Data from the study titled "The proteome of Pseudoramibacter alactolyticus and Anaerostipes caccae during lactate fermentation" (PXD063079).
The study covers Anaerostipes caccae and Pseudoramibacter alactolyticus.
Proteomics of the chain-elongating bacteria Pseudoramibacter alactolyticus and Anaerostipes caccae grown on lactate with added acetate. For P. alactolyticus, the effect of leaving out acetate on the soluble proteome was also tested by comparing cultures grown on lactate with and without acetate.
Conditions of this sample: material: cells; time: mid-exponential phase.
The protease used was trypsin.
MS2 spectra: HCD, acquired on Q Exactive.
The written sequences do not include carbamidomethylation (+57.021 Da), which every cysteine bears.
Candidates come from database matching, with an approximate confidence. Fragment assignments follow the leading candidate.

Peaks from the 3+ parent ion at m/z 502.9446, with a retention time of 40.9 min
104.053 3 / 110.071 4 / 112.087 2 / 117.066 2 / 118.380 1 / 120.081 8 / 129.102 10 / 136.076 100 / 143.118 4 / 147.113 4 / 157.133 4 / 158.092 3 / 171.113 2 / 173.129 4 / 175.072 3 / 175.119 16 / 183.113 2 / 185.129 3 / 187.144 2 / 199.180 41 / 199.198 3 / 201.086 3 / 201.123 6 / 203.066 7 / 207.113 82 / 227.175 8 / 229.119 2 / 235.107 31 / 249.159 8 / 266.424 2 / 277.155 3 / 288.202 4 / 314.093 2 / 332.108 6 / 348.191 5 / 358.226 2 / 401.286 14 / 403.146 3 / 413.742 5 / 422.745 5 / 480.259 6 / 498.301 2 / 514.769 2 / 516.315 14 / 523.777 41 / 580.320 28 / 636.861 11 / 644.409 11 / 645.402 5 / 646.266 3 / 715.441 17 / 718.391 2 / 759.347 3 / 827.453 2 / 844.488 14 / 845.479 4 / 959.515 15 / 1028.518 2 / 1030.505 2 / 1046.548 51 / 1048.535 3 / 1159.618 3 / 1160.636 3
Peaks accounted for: y1 at 175.119; y2 at 288.202; y3 at 401.286; y4 at 516.315; y5 at 644.409; y6 at 715.441; y6++ at 358.226; y7 at 844.488; y7++ at 422.745; y8 at 959.515; y8++ at 480.259; y9 at 1046.548; y9++ at 523.777; y10++ at 580.320; y11++ at 636.861; y12++ at 718.391; b2 at 235.107; b3 at 348.191; y1-NH3 at 158.092; y4-H2O at 498.301; y7-NH3 at 827.453; y7-H2O++ at 413.742; y9-H2O++ at 514.769; a2 at 207.113; internal-IS-CO at 173.129; internal-SD-CO at 175.072; internal-IS-H2O at 183.113; internal-LI-CO at 199.180; internal-EA at 201.086; internal-IS at 201.123; internal-SD at 203.066; internal-LI at 227.175; internal-DL at 229.119; internal-YL-CO at 249.159; internal-YL at 277.155; internal-SDE at 332.108; internal-SDEA at 403.146; R-NH3 immonium at 112.087; Y immonium at 136.076
Interpretation: AYLISDEAKDLLR 0.99
Mods: none | Formula: C67H111N17O22 | Precursor mass error: +2.0 ppm | From protein: Acyl-CoA dehydrogenase, C-terminal domain protein (HMP0721_1528, E6MHP3) | Position in protein: 2-14 | Neutral mass: 1505.812 Da | Residues whose order the peaks leave open: none